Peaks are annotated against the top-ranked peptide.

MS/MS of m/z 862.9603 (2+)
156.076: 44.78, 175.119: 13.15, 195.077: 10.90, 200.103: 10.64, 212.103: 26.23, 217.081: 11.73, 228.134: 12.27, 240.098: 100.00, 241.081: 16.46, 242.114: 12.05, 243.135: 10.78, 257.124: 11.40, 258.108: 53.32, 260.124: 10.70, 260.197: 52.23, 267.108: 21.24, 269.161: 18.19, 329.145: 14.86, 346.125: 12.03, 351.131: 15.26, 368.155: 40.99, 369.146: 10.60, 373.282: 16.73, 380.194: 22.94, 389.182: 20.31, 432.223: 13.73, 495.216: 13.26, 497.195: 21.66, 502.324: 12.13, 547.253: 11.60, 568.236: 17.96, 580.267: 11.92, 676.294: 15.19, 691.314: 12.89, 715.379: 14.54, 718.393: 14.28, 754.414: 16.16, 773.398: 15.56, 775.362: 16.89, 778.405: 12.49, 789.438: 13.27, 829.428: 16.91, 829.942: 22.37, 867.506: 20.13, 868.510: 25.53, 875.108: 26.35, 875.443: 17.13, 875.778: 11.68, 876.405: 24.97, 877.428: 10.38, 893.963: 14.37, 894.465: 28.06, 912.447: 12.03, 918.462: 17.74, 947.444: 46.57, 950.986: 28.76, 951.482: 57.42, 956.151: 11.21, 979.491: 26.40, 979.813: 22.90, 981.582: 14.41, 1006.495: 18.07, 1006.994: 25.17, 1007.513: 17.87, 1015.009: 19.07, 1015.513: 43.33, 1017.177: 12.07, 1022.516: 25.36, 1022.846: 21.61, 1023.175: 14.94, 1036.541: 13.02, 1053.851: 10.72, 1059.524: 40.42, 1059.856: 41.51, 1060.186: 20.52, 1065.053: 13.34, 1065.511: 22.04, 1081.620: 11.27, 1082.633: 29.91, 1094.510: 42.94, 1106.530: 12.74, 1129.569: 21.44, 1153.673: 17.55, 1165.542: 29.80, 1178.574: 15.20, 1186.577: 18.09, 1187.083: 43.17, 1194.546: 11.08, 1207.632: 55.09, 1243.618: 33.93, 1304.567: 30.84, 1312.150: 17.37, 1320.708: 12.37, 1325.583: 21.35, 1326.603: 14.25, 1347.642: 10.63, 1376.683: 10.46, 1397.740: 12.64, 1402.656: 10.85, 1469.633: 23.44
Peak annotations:
y1: 175.119
y6: 754.414
y7: 867.506
y9: 1081.620
b3: 228.134
ID: GIGTDEATIIDIITHR (strong, 90%)
Mass error: -2.6 ppm | Intensity explained: 3% | Cleavages seen: 5 of 15 | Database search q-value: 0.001 | Order taken from the database: G1-G3, T4-A7, T8-I9, D11-H15
Likely co-fragmented peptide: EQQEAIEHIDEVQNEINRLNEQASEEILK/4 at m/z 862.92, with b2 258.108, y2 260.197, y3 373.282, y4 502.324, y6 718.393, y7 789.438

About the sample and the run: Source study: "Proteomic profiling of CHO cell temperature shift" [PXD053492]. Sampled organism(s): Cricetulus griseus. Recorded for this sample: strain: CHO-K1 (monoclonal antibody producing); material: cells; medium: SFM-II; treatment: 37 °C (no shift). Digestion of the proteins employed trypsin. Instrument: Orbitrap Eclipse (fragmentation by HCD).